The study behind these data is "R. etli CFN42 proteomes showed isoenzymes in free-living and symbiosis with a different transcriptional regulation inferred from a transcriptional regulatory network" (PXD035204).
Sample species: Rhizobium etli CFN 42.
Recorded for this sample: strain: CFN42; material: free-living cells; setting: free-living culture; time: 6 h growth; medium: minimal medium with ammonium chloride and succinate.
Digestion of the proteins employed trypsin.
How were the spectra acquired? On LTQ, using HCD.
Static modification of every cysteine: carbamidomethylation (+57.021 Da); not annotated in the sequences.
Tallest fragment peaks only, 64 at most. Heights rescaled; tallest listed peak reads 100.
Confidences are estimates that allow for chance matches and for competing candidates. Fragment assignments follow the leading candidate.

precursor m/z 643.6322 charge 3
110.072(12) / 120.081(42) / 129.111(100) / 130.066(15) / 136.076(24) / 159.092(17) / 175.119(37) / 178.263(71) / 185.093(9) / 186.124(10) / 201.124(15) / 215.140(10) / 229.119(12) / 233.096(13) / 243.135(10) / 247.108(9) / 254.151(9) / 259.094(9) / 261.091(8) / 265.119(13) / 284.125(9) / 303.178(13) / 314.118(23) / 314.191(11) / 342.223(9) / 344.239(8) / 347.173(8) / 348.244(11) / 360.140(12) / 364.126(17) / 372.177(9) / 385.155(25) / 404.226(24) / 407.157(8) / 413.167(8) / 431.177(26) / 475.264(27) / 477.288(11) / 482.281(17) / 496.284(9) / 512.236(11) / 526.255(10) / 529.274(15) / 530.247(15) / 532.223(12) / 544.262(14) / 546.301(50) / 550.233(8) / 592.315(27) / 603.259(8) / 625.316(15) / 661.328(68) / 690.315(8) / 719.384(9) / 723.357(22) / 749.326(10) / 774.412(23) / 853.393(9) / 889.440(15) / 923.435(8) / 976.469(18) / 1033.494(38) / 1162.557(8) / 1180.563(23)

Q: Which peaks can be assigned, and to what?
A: 175.119 (y1) | 303.178 (y2) | 404.226 (y3) | 475.264 (y4) | 546.301 (y5) | 661.328 (y6) | 774.412 (y7) | 889.440 (y8) | 976.469 (y9) | 1033.494 (y10) | 1180.563 (y11) | 261.091 (b2) | 550.233 (b5) | 749.326 (b7) | 529.274 (y5-17) | 1162.557 (y11-18) | 314.118 (b3-18) | 385.155 (b4-18) | 532.223 (b5-18) | 603.259 (b6-18) | 233.096 (a2) | 201.124 (internal-DL-28) | 229.119 (internal-DL) | 347.173 (internal-FAQ) | 407.157 (internal-FGSD) | 431.177 (internal-SDLD) | 120.081 (imm. F)

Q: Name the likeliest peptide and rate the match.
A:
1. EMAAFAQFGSDLDAATQR, near certain

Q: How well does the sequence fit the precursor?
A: Calculated m/z: 643.6318; error: +0.7 ppm.

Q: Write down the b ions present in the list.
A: b2, b5 and b7.

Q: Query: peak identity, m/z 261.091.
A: At m/z 261.091: b2, corresponding to the first 2 residues (EM), charge 1+.